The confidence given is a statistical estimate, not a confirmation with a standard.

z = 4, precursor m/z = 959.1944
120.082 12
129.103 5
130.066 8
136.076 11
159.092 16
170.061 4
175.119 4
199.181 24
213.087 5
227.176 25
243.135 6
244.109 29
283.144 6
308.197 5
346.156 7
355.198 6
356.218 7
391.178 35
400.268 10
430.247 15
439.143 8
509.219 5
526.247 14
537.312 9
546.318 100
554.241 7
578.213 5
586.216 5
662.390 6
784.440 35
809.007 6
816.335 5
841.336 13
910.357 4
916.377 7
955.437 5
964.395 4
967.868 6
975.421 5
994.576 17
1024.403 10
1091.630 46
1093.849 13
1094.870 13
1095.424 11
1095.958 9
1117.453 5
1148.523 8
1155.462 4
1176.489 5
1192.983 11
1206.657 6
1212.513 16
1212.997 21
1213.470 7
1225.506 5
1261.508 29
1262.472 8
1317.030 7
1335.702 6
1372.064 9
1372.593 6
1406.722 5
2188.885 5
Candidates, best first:
1) WGFYPDSYDTWVHSNDVDAEIEDPPIPEKPWK with an M+1 precursor | good, 85%
Intensity explained: 53% | Protein's organism: Homo sapiens
Ion assignments: imm. F at 120.08, y1-H2O at 129.10, imm. Y at 136.08, imm. W at 159.09, internal PD at 213.09, internal EI at 243.14, b2 at 244.11, internal PPI at 308.20, internal PEK at 355.20, b3 at 391.18, y3 at 430.25, a4 at 526.25, y9-H2O(2+) at 537.31, y9(2+) at 546.32, b4 at 554.24, internal PDSYD at 578.21, internal PPIPEK at 662.39, y6 at 784.44, y8 at 994.58, y9 at 1091.63, y28(3+) at 1093.85, y10 at 1206.66, y11 at 1335.70

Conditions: The biological source of the sample is Homo sapiens. Which fragmentation method? HCD.